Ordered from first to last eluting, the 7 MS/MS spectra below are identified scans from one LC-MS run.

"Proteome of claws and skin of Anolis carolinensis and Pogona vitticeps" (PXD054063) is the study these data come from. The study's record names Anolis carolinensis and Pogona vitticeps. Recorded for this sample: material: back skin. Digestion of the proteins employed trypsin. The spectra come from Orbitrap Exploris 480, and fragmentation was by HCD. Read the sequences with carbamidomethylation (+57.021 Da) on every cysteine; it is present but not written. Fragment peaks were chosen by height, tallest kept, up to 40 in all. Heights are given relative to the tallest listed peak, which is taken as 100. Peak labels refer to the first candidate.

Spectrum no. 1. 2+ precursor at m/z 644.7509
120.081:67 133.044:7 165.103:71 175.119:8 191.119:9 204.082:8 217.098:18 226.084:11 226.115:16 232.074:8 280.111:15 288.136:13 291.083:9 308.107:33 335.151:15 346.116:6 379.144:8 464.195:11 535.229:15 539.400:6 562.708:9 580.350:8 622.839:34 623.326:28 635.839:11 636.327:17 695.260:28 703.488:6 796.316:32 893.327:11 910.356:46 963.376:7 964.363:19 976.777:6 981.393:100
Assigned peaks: y1 +R at 175.119, y2 +C at 335.151, y3 +E at 464.195, y4 +A at 535.229, y5 +C at 695.260, y6 +T at 796.316, y7 +N at 910.356, y8 +A at 981.393, b2 +FC at 308.107, b3 +A at 379.144, y7-17 at 893.327, y8-18 at 963.376, y8-17 at 964.363, y9-17^2 at 562.708, a2 at 280.111, internal CA-28 at 204.082, internal CA at 232.074, immonium F at 120.081, immonium C(cam) at 133.044
Potential peptides:
1. FCANTCAECR [confident]
Molecular formula: C49H77N17O18S3; Precursor error: +6.0 ppm

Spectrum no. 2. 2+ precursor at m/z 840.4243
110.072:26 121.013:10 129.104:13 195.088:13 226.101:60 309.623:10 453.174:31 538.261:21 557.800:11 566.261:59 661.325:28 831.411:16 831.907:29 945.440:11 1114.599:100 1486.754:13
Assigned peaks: y7 at 661.325, y11 at 1114.599, y11^2 at 557.800, b2 +HG at 195.088, b4 +EE at 453.174, b5 +L at 566.261, a5 at 538.261, precursor-18^2 at 831.411, precursor-17^2 at 831.907, immonium H at 110.072
Potential peptides:
1. HGEELPEVKPSTGSGR [fairly confident]
Molecular formula: C70H114N22O26; Precursor error: +3.9 ppm; Protein's organism: Pogona vitticeps

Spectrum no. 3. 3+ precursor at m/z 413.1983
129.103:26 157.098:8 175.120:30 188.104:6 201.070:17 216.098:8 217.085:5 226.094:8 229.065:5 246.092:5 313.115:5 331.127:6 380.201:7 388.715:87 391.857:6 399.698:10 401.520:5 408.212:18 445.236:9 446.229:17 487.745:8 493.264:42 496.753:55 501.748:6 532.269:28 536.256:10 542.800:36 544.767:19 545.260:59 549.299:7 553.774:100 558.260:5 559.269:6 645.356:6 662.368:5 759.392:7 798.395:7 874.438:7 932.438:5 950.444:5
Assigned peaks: y1 +R at 175.120, y4 +SMR at 549.299, y6^2 +NL at 388.715, y7^2 +D at 446.229, y8^2 +T at 496.753, y9^2 +N at 553.774, b2 +MN at 246.092, y3-17 at 445.236, y4-17 at 532.269, y5-17 at 645.356, y6-17 at 759.392, y6-17^2 at 380.201, y8-18^2 at 487.745, y9-18^2 at 544.767, y9-17^2 at 545.260, b2-17 at 229.065, internal NT-28 at 188.104, internal NT at 216.098, internal NTD-18 at 313.115, internal NTD at 331.127
Potential peptides:
1. MNTDNLSMRR [confident]
Molecular formula: C47H84N18O17S2; Precursor error: +2.2 ppm; Protein's organism: Pogona vitticeps

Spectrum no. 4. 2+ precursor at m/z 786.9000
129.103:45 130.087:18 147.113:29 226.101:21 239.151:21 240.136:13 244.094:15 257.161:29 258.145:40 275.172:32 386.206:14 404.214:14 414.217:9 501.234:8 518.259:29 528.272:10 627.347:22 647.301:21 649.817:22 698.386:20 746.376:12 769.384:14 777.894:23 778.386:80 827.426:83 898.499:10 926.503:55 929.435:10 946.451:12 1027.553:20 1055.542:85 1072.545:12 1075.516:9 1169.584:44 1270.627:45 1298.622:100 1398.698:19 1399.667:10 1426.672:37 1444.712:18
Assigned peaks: y1 +K at 147.113, y2 +Q at 275.172, y3 +E at 404.214, y4 +N at 518.259, y5 +E at 647.301, y6 +V at 746.376, y8 +AE at 946.451, b5 at 627.347, b6 +A at 698.386, b7 +E at 827.426, b7^2 at 414.217, b8 +V at 926.503, b9 +E at 1055.542, b9^2 at 528.272, b10 +N at 1169.584, b11 +E at 1298.622, b11^2 at 649.817, b12 +Q at 1426.672, y1-18 at 129.103, y1-17 at 130.087, y2-18 at 257.161, y2-17 at 258.145, y3-18 at 386.206, y4-17 at 501.234, b2-17 at 239.151, a8 at 898.499, a11 at 1270.627, a12 at 1398.698, precursor-18^2 at 777.894, precursor-17^2 at 778.386, internal EN at 244.094
Potential peptides:
1. VRELEAEVENEQK [confident]
Molecular formula: C65H109N19O26; Precursor error: +4.0 ppm

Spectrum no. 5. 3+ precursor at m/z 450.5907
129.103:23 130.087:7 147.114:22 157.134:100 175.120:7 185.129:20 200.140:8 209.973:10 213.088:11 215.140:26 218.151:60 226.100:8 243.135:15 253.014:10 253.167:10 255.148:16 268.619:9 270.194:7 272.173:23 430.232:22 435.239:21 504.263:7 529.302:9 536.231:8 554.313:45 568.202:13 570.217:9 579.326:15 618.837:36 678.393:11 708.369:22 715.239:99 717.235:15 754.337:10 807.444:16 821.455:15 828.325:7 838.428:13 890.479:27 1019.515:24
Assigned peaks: y1 +K at 147.114, y2 +A at 218.151, y4 +PD at 430.232, y5 +V at 529.302, y8 +PPD at 838.428, y10^2 +IR at 554.313, y11^2 +E at 618.837, b2 +LE at 243.135, b7 at 821.455, y1-18 at 129.103, y1-17 at 130.087, y2-18 at 200.140, a2 at 215.140
Potential peptides:
1. LEIRPPDVPDAK [fairly confident]
Molecular formula: C60H100N16O19; Precursor error: +11.2 ppm; Protein's organism: Pogona vitticeps

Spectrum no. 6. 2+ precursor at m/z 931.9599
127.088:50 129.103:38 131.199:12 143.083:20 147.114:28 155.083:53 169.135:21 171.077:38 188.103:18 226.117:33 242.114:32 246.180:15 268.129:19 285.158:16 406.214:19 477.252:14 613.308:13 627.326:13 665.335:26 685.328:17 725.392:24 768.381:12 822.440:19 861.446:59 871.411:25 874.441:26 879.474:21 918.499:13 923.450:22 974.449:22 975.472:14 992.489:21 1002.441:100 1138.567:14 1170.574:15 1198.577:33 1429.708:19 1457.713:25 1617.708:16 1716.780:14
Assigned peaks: y1 +K at 147.114, y2 +V at 246.180, y3 +C at 406.214, y4 +A at 477.252, y6 +TS at 665.335, y8 +PV at 861.446, y9 +M at 992.489, y15^2 at 874.441, b6 at 685.328, b7 +W at 871.411, b8 +M at 1002.441, b10 +PV at 1198.577, b13 +TSA at 1457.713, b14 +C at 1617.708, b15 +V at 1716.780, y1-18 at 129.103, y9-17 at 975.472, a8 at 974.449, a10 at 1170.574, precursor-17^2 at 923.450
Potential peptides:
1. DANRDIWMPVTSACVK [fairly confident]
Molecular formula: C79H127N23O25S2; Precursor error: +12.7 ppm; Protein's organism: Pogona vitticeps

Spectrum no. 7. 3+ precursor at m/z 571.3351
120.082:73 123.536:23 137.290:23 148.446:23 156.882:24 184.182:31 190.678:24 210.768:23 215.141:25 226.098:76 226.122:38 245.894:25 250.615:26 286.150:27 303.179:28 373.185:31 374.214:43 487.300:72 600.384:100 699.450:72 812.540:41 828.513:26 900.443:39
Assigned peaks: y3 +AGR at 303.179, y4 +A at 374.214, y5 +L at 487.300, y6 +L at 600.384, y7 +V at 699.450, y8 +L at 812.540, b8 at 900.443, y3-17 at 286.150, a2 at 215.141, internal PQF at 373.185, immonium F at 120.082
Potential peptides:
1. IEEGVPQFLVLLAAGR [fairly confident]
Molecular formula: C79H130N20O22; Precursor error: +9.7 ppm